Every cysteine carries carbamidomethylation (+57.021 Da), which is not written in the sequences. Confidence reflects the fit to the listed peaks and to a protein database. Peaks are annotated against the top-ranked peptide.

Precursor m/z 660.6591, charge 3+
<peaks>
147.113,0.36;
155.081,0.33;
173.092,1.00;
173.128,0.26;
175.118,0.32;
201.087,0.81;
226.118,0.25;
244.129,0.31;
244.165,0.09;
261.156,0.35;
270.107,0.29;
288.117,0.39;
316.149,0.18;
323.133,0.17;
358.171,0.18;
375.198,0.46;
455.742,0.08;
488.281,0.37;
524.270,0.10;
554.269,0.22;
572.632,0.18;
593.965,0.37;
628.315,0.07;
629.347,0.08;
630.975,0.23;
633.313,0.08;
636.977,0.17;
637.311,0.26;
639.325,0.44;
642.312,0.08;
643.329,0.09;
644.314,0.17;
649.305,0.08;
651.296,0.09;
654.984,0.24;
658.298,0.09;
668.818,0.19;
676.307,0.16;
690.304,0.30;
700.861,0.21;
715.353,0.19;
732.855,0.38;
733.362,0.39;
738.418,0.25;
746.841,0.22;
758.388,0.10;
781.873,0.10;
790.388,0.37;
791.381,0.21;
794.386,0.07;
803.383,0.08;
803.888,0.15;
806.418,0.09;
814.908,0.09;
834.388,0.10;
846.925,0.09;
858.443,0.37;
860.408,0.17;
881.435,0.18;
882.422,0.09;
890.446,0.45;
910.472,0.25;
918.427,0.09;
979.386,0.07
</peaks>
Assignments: y1 (147.113); y2 (261.156); y3 (375.198); y4 (488.281); y6 (738.418); y8 (910.472); y8²⁺ (455.742); y9²⁺ (524.270); y11²⁺ (633.313); y12²⁺ (668.818); y14²⁺ (790.388); y15²⁺ (846.925); y16²⁺ (890.446); y16³⁺ (593.965); y17³⁺ (636.977); b2 (201.087); b3 (288.117); b6 (644.314); b7 (715.353); b13²⁺ (690.304); b14²⁺ (746.841); b15²⁺ (803.383); b16²⁺ (860.408); y2-NH3 (244.129); y3-NH3 (358.171); y14-CH4SO²⁺ (758.388); y14-NH3²⁺ (781.873); y16-CH4SO²⁺ (858.443); y16-H2O²⁺ (881.435); b3-H2O (270.107); b15-H2O²⁺ (794.386); a2 (173.092); p-CH4SO³⁺ (639.325); p-NH3³⁺ (654.984); internal SLD (316.149); y17³⁺ 13C (637.311); b15²⁺ 13C (803.888)
Interpretation: AESLDKAM(ox)AHGDHIINNK
Confidence: secure, 99%
Modified residues: oxidation on M8
Chemical formula: C82H134N26O29S
Calculated mass: 1978.9531 Da
Protein's organism: Nasonia vitripennis

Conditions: The material is from Nasonia vitripennis. The protein sample was treated with trypsin for digestion. The instrument in this experiment was Q Exactive HF.